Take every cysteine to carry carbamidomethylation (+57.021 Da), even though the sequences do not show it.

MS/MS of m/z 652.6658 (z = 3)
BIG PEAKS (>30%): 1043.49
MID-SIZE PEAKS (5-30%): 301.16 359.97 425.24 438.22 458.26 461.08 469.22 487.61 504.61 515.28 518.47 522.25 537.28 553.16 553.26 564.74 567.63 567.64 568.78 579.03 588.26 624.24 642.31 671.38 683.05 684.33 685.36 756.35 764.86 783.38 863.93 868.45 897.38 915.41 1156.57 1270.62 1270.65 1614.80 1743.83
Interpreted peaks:
* 515.28 = y5
* 671.38 = y6 +R
* 1043.49 = y9 +PCD
* 522.25 = y9++
* 1156.57 = y10 +L
* 1270.62 = y11 +N
* 685.36 = y12++ +V
* 1614.80 = y15 +GST
* 1743.83 = y16 +E
* 783.38 = b8-NH3
Proposed peptide: VIEGSTVNLPCDRPPSSK (90%)
Matched intensity: 51%
Cleavages seen: 8 of 17
Observed mass: 1954.976 Da
Order not fixed by the main ion series: V1-I2, G4-T6, P10-D12, P14-K18

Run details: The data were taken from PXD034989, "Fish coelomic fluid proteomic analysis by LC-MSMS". Digested with trypsin. Acquired on timsTOF Pro.